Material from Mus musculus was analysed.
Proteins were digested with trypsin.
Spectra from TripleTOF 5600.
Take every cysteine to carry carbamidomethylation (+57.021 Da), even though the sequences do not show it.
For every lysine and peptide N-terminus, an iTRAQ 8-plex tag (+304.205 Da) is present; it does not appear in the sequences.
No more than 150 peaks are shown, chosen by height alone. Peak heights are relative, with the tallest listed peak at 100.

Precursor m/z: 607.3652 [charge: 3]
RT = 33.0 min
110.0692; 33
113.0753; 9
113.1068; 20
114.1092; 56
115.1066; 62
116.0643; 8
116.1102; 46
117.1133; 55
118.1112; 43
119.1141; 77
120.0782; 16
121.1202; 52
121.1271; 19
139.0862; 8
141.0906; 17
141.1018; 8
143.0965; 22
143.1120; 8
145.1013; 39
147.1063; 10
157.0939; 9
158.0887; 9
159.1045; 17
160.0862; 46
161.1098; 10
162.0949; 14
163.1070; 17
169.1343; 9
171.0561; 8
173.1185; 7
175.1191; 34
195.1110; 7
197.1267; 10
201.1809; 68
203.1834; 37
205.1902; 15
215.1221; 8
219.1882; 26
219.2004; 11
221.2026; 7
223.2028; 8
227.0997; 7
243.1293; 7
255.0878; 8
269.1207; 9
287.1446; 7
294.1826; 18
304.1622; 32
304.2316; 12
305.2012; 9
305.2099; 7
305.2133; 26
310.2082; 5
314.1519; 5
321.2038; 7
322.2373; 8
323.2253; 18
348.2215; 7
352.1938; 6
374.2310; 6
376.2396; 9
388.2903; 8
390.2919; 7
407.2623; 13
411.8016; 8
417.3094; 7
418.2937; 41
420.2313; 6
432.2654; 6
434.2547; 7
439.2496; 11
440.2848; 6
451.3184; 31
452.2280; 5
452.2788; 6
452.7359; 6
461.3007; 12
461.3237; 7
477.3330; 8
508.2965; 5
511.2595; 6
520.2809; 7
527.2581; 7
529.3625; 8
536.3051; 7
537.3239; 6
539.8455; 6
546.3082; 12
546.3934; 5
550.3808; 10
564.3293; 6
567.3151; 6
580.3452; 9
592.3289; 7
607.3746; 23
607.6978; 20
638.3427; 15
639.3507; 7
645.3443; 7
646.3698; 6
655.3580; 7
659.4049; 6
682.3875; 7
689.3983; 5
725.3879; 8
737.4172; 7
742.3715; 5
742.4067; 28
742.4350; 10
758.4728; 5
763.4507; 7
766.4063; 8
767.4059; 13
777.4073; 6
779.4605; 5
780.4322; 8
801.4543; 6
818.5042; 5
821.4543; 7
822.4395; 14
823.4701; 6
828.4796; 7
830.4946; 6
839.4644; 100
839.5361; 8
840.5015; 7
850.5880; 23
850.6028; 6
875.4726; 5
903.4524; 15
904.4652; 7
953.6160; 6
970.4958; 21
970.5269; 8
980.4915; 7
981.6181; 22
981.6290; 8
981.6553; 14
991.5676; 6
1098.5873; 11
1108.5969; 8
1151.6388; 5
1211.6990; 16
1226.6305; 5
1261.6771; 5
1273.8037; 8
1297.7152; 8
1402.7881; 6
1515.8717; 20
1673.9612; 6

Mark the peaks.
y1 +R 175.1191, y2 +E 304.1622, y5 +VLE 645.3443, y6 +P 742.4067, y7 +P 839.4644, y7++ 420.2313, y8 +M 970.4958, y9 +K 1402.7881, b1 +L 418.2937, b2 +K 850.5880, b3 +M 981.6290, b4++ +P 539.8455, y1-NH3 158.0887, y6-NH3 725.3879, y7-H2O 821.4543, y7-NH3 822.4395, a1 390.2919, internal PVL 310.2082, internal PPVL 407.2623, internal PVLE 439.2496, internal PPVLE 536.3051, whole tag 305.2099, reporter ion 113.1068, reporter ion 114.1092, reporter ion 115.1066, reporter ion 116.1102, reporter ion 117.1133, reporter ion 118.1112, reporter ion 119.1141, reporter ion 121.1202

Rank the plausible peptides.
{"LKMPPVLEER": 0.99}